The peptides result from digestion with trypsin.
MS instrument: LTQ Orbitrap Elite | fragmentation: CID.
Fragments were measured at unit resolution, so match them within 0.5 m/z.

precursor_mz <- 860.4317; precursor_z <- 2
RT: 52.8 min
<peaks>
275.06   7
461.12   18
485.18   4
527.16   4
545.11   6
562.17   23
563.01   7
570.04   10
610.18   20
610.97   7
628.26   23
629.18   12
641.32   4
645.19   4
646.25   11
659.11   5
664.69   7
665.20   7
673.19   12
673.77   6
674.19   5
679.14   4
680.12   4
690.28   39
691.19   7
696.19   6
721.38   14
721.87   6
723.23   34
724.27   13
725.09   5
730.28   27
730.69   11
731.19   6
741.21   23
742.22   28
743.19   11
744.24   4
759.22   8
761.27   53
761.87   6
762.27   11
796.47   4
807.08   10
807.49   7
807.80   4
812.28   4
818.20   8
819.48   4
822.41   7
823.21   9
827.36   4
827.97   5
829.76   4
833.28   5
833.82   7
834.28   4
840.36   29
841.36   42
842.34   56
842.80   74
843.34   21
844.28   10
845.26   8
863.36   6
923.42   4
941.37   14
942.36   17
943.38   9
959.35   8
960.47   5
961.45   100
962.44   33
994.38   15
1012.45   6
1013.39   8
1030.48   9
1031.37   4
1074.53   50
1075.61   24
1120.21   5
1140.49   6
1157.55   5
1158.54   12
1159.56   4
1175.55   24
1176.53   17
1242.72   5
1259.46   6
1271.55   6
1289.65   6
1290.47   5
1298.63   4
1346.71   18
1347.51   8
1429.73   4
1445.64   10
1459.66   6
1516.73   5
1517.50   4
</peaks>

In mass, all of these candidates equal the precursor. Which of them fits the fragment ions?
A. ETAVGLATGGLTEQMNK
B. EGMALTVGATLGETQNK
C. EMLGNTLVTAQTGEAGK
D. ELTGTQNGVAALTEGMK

Answer: C

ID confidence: 99%
Interpreted peaks: 961.45 y10, 761.27 y8, 1074.53 y11, 841.36 b8-NH3, 690.28 y7, 962.44 y10+i, 840.36 b8-H2O, 742.22 b7-NH3, 730.28 y15^2, 1175.55 y12, 1075.61 y11+i, 562.17 y6, 628.26 b6-H2O, 741.21 b7-H2O, 461.12 y5, 1346.71 y14, 942.36 b9-NH3, 1176.53 y12+i, 721.38 y15-H2O^2, 941.37 b9-H2O, 673.19 y7-NH3, 1158.54 b11, 646.25 b6, 743.19 b7-NH3+i, 1445.64 b14, 1030.48 b10, 759.22 b7, 1013.39 b10-NH3, 959.35 b9, 691.19 y7+i, 275.06 y3, 563.01 y6+i, 1289.65 y13, 1140.49 b11-H2O, 1271.55 y13-H2O, 1259.46 b12, 1012.45 b10-H2O, 673.77 y14^2, 1459.66 y15, 1290.47 y13+i, 1516.73 b15, 1157.55 y12-H2O, 960.47 b9+i, 527.16 b5-H2O, 1159.56 b11+i, 1298.63 b13-H2O, 1031.37 b10+i